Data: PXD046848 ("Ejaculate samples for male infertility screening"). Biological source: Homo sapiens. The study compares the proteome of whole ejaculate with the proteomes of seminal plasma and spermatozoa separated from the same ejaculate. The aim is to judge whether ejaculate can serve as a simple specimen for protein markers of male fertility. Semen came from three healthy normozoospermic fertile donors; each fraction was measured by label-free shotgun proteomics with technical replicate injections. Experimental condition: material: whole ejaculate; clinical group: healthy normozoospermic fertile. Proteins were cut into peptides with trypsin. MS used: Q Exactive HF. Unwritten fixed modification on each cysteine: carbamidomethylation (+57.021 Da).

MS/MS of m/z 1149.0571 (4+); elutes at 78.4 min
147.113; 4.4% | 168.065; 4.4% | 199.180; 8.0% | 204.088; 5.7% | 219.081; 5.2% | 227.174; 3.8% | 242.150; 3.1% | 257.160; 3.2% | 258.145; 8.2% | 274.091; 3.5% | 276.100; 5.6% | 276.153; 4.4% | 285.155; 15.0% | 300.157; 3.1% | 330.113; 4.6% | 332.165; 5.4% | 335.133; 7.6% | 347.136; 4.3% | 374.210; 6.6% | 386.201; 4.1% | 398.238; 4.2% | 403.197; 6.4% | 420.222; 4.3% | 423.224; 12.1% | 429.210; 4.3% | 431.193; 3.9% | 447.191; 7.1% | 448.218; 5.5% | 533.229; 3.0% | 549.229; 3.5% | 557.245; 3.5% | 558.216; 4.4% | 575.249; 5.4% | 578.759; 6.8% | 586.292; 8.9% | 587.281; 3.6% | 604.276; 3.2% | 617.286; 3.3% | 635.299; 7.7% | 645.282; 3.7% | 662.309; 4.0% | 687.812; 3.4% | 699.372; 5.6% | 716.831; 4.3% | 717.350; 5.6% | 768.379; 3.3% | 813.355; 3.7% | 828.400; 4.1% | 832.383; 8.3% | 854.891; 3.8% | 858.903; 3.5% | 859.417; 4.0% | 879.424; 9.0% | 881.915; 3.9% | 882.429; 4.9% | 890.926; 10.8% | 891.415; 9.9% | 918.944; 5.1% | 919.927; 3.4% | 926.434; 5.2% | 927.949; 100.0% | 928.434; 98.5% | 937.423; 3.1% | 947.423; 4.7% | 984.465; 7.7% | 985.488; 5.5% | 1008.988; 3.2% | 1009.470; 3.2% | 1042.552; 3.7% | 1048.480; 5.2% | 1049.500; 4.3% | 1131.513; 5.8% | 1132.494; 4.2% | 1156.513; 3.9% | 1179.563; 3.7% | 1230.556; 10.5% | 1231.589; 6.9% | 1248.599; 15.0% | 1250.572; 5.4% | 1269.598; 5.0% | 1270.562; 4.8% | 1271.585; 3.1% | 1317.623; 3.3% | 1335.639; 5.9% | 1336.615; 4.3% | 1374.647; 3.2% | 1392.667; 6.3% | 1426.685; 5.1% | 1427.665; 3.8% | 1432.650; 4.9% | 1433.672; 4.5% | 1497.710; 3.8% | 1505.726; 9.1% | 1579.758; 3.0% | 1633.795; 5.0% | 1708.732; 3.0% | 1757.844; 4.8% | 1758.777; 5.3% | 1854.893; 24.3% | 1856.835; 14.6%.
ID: LIM[Oxidation]YSAHDTTVSGLQM[Oxidation]ALDVYNGLLPPYASCHLTELYFEK (confident, 99%)
Chemical formula: C207H314N48O64S3; Error: +0.9 ppm; Backbone bonds with an ion: 23 of 39; From protein: Prostatic acid phosphatase (ACP3, P15309); Protein's organism: Homo sapiens; Residues the ladder does not order: Y4-D8, T10-V11, L18-L24, P27-Y28, S30-H32, L33-T34
Fragment annotation: 147.113 = y1, 199.180 = a2, 219.081 = internal M[Oxidation]A, 227.174 = b2, 242.150 = internal LQ, 258.145 = y2-H2O, 276.100 = internal QM[Oxidation], 276.153 = y2, 285.155 = internal NGL, 300.157 = internal ALD, 332.165 = internal M[Oxidation]AL, 335.133 = internal YNG, 374.210 = b3, 398.238 = internal NGLL, 423.224 = y3, 447.191 = internal M[Oxidation]ALD, 448.218 = internal YNGL, 586.292 = y4, 687.812 = b13-H2O 2+, 699.372 = y5, 828.400 = y6, 879.424 = y14 2+, 881.915 = b16-H2O 2+, 890.926 = b16 2+, 918.944 = y15-H2O 2+, 926.434 = b17 2+, 927.949 = y15 2+, 947.423 = b8, 984.465 = y16 2+, 1042.552 = y8, 1048.480 = b9, 1131.513 = b10-H2O, 1248.599 = b11, 1317.623 = b12-H2O, 1335.639 = b12, 1374.647 = b13-H2O, 1392.667 = b13, 1426.685 = y11, 1497.710 = y12, 1505.726 = b14, 1633.795 = b15, 1757.844 = y14, 1854.893 = y15